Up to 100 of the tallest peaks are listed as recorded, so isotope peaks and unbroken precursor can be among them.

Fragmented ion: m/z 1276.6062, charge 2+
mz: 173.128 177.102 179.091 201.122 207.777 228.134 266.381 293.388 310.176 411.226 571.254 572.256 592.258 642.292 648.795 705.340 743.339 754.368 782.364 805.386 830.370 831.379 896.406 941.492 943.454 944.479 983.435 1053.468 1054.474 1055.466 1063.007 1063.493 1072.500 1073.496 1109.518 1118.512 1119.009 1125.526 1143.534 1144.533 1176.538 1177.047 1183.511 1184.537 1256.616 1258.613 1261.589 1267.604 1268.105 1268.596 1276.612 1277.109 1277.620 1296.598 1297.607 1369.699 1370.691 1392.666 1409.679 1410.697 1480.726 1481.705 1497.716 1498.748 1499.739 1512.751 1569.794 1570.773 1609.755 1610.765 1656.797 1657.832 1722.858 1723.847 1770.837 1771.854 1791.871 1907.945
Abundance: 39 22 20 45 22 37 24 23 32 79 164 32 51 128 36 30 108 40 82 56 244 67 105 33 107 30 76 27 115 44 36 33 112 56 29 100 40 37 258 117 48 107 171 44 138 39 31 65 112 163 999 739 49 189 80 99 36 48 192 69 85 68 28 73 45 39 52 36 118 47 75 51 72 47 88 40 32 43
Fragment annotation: y2+ at 310.176, y3+ at 411.226, y4+ at 571.254, y5+ at 642.292, y6+ at 743.339, y7+ at 830.370, y8+ at 943.454, y9+ at 1072.500, y10+ at 1143.534, y11+ at 1256.616, y12+ at 1369.699, y13+ at 1498.748, y14+ at 1569.794, y15+ at 1656.797, y16+ at 1770.837, y17+ at 1907.945, y19++ at 1063.007, y21++ at 1176.538, b2+ at 201.122, b7+ at 782.364, b8+ at 896.406, b9+ at 983.435, b10+ at 1054.474, b11+ at 1183.511, b11++ at 592.258, b12+ at 1296.598, b12++ at 648.795, b13+ at 1409.679, b13++ at 705.340, b14+ at 1480.726, b15+ at 1609.755, b15++ at 805.386, b16+ at 1722.858, y10-H2O+ at 1125.526, y13-NH3+ at 1481.705, y20-NH3++ at 1118.512, b13-NH3+ at 1392.666, b17-H2O+ at 1791.871, a2+ at 173.128, a7+ at 754.368, a12+ at 1268.596, parent-H2O++ at 1267.604, parent-NH3++ at 1268.105, parent++ at 1276.612, int VQ at 228.134, y4+ 13C at 572.256, y7+ 13C at 831.379, y9+ 13C at 1073.496, y20-NH3++ 13C at 1119.009, y10+ 13C at 1144.533, y21++ 13C at 1177.047, parent++ 13C at 1277.109, parent++ 13C2 at 1277.620, b12+ 13C at 1297.607, y12+ 13C at 1370.691, y13+ 13C at 1499.739, b15+ 13C at 1610.765, y16+ 13C at 1771.854
Best hit: SIVQGC(+57.02)HNSAELIAEISTAC(+57.02)TYK - high
PTMs: carbamidomethylation on C6 and carbamidomethylation on C20 | Elemental formula: C107H174N30O38S2 | Precursor error: -2.7 ppm | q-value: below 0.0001 | Organism: Homo sapiens

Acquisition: Taxon: Homo sapiens. Sample conditions: material: retinal pigment epithelium, organelle-enriched fraction; clinical group: early AMD (Minnesota Grading System stage 2). Enzymatic digestion was performed using trypsin. Tandem mass spectra were obtained on Orbitrap Fusion Lumos.